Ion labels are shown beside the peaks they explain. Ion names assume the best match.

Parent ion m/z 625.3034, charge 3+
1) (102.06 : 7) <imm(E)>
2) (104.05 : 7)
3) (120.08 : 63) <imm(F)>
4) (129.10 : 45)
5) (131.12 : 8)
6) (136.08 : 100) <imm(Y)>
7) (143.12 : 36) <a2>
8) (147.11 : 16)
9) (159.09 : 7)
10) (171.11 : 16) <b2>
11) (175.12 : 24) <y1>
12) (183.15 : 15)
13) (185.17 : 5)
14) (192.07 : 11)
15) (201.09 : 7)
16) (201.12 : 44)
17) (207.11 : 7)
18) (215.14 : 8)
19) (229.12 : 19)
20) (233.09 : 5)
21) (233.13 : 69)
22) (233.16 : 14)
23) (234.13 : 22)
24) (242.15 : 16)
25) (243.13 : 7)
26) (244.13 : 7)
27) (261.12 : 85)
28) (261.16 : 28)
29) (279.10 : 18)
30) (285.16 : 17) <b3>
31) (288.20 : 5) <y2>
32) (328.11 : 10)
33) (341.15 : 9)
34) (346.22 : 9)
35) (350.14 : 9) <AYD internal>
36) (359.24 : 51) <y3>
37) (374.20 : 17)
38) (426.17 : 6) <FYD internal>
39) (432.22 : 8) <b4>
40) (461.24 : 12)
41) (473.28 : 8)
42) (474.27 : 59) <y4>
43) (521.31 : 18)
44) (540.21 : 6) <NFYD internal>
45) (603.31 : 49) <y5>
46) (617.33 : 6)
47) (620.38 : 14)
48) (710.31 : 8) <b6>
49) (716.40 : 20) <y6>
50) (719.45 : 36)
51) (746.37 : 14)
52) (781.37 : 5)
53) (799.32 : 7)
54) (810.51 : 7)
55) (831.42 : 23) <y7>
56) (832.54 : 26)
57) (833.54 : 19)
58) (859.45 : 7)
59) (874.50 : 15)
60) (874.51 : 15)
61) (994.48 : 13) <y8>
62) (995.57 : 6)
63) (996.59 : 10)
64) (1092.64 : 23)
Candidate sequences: {"AVNFYDVAYDLEN[+0.9840]ALR": 0.99}
Elemental formula: C85H124N20O28
Explained intensity: 40%
Cleavages seen: 12 of 15
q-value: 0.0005
Protein match: UPF0342 protein YheA (yheA, O07542)
Position in protein: 2-17
Species: Bacillus subtilis
Measured neutral mass: 1872.888 Da

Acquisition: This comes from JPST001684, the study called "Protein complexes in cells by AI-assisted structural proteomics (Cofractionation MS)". The sample originates from Bacillus subtilis subsp. subtilis str. 168. Sample conditions: strain: 168. The peptides result from digestion with trypsin. The data come from Q Exactive.